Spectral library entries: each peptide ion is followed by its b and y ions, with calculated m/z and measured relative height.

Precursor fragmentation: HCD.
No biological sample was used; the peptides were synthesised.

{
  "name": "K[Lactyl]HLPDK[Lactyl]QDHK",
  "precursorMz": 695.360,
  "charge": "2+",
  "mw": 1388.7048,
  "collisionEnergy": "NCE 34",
  "peak_list": {"147.113": [3, "y1"], "284.172": [15, "y2"], "338.182": [100, "b2"], "399.199": [3, "y3"], "451.266": [49, "b3"], "470.230": [1, "y7^2+"], "526.772": [1, "y8^2+"], "527.257": [2, "y4"], "595.302": [6, "y9^2+"], "622.307": [2, "b9^2+"], "663.346": [4, "b5"], "727.373": [13, "y5"], "842.400": [4, "y6"], "939.453": [69, "y7"], "1052.537": [32, "y8"], "1106.548": [9, "b8"], "1189.596": [3, "y9"], "1243.607": [2, "b9"]}
}

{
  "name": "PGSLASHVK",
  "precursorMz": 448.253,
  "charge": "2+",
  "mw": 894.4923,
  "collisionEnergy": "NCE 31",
  "peak_list": {"147.113": [97, "y1"], "155.081": [77, "b2"], "242.114": [11, "b3"], "246.181": [13, "y2"], "325.666": [29, "b7^2+"], "355.198": [14, "b4"], "399.727": [11, "y8^2+"], "470.272": [19, "y4"], "541.309": [32, "y5"], "650.326": [17, "b7"], "654.393": [17, "y6"], "741.425": [30, "y7"], "749.394": [5, "b8"], "798.447": [100, "y8"]}
}

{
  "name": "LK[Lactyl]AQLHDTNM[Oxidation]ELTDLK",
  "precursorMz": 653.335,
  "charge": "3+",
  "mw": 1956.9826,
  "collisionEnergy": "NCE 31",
  "peak_list": {"147.113": [70, "y1"], "260.197": [100, "y2"], "295.181": [2, "y5^2+"], "314.207": [78, "b2"], "375.224": [29, "y3"], "382.227": [12, "b6^2+"], "385.245": [11, "b3"], "439.740": [12, "b7^2+"], "476.271": [23, "y4"], "490.264": [2, "b8^2+"], "513.303": [15, "b4"], "589.356": [43, "y5"], "598.279": [5, "y10^2+"], "620.803": [9, "b10^2+"], "666.809": [12, "y11^2+"], "685.324": [7, "b11^2+"], "718.398": [13, "y6"], "723.351": [21, "y12^2+"], "741.867": [4, "b12^2+"], "763.446": [10, "b6"], "792.390": [3, "b13^2+"], "822.898": [89, "y14^2+"], "849.904": [7, "b14^2+"], "865.434": [5, "y7"], "878.473": [2, "b7"], "922.957": [27, "y15^2+"], "979.477": [16, "y8"], "1080.524": [15, "y9"], "1093.564": [11, "b9"], "1195.551": [20, "y10"], "1332.610": [4, "y11"], "1369.642": [4, "b11"], "1445.694": [3, "y12"]}
}

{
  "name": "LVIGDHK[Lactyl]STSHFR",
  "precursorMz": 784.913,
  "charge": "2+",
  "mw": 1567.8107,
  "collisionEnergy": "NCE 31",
  "peak_list": {"175.119": [32, "y1"], "213.160": [71, "b2"], "322.187": [18, "y2"], "326.244": [2, "b3"], "383.265": [1, "b4"], "418.237": [1, "b7^2+"], "459.246": [11, "y3"], "467.741": [3, "y7^2+"], "498.292": [1, "b5"], "536.270": [42, "y8^2+"], "546.278": [14, "y4"], "593.784": [12, "y9^2+"], "622.294": [44, "y10^2+"], "624.323": [7, "b11^2+"], "635.351": [13, "b6"], "647.326": [17, "y5"], "678.836": [100, "y11^2+"], "728.371": [16, "y12^2+"], "734.358": [63, "y6"], "835.467": [14, "b7"], "922.499": [4, "b8"], "934.474": [38, "y7"], "1023.547": [2, "b9"], "1071.533": [24, "y8"], "1186.560": [10, "y9"], "1243.581": [48, "y10"], "1247.638": [4, "b11"], "1356.666": [22, "y11"], "1394.706": [4, "b12"], "1455.734": [1, "y12"]}
}

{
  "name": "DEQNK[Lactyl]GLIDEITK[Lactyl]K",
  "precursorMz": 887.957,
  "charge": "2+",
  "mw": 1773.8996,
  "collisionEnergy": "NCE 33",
  "peak_list": {"147.113": [31, "y1"], "245.077": [32, "b2"], "347.229": [53, "y2"], "373.135": [18, "b3"], "448.277": [77, "y3"], "487.178": [19, "b4"], "561.361": [14, "y4"], "687.294": [35, "b5"], "690.403": [29, "y5"], "744.316": [7, "b6"], "805.430": [61, "y6"], "918.514": [57, "y7"], "1031.598": [25, "y8"], "1088.620": [100, "y9"], "1288.736": [23, "y10"], "1402.779": [19, "y11"]}
}

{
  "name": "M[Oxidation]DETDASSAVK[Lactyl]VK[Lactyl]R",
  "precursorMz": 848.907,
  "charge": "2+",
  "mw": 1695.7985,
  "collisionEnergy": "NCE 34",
  "peak_list": {"175.119": [40, "y1"], "263.070": [59, "b2"], "375.235": [25, "y2"], "392.112": [38, "b3"], "474.303": [25, "y3"], "493.160": [13, "b4"], "608.187": [9, "b5"], "674.420": [42, "y4"], "679.224": [5, "b6"], "773.488": [23, "y5"], "844.525": [24, "y6"], "931.557": [59, "y7"], "1018.589": [100, "y8"], "1089.626": [52, "y9"], "1204.653": [60, "y10"], "1305.701": [64, "y11"], "1434.743": [13, "y12"], "1549.770": [7, "y13"]}
}

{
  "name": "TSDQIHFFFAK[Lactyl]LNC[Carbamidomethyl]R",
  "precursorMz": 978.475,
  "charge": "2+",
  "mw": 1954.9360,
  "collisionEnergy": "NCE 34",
  "peak_list": {"175.119": [100, "y1"], "189.087": [30, "b2"], "304.114": [26, "b3"], "432.173": [84, "b4"], "545.257": [23, "b5"], "682.315": [49, "b6"], "829.384": [26, "b7"], "1394.674": [38, "b11"]}
}

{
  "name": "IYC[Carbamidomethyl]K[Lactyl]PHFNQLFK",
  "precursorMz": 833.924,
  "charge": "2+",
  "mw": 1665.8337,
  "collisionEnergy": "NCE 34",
  "peak_list": {"147.113": [20, "y1"], "277.155": [24, "b2"], "294.181": [24, "y2"], "407.265": [4, "y3"], "467.251": [4, "y7^2+"], "515.777": [4, "y8^2+"], "535.324": [3, "y4"], "615.835": [3, "y9^2+"], "649.367": [11, "y5"], "796.435": [17, "y6"], "933.494": [16, "y7"], "1030.547": [100, "y8"], "1230.663": [12, "y9"]}
}

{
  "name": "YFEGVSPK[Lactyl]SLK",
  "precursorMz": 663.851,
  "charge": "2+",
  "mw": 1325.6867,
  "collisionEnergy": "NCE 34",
  "peak_list": {"147.113": [16, "y1"], "260.197": [6, "y2"], "311.139": [45, "b2"], "347.229": [27, "y3"], "440.182": [4, "b3"], "497.203": [5, "b4"], "547.345": [7, "y4"], "582.319": [4, "y10^2+"], "644.398": [87, "y5"], "731.430": [75, "y6"], "830.498": [13, "y7"], "887.520": [83, "y8"], "1016.562": [100, "y9"], "1163.631": [11, "y10"]}
}

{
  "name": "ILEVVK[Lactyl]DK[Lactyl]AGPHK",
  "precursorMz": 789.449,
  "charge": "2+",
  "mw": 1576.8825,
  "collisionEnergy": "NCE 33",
  "peak_list": {"147.113": [5, "y1"], "227.175": [72, "b2"], "284.172": [8, "y2"], "356.218": [66, "b3"], "381.224": [19, "y3"], "438.246": [41, "y4"], "455.286": [24, "b4"], "509.283": [24, "y5"], "512.775": [10, "y8^2+"], "554.355": [5, "b5"], "562.309": [13, "y9^2+"], "611.843": [8, "y10^2+"], "676.364": [10, "y11^2+"], "709.399": [34, "y6"], "732.906": [6, "y12^2+"], "754.471": [1, "b6"], "824.426": [56, "y7"], "869.498": [1, "b7"], "1024.542": [100, "y8"], "1069.614": [1, "b8"], "1123.611": [92, "y9"], "1140.651": [1, "b9"], "1222.679": [49, "y10"], "1351.722": [48, "y11"], "1431.784": [2, "b12"], "1464.806": [5, "y12"]}
}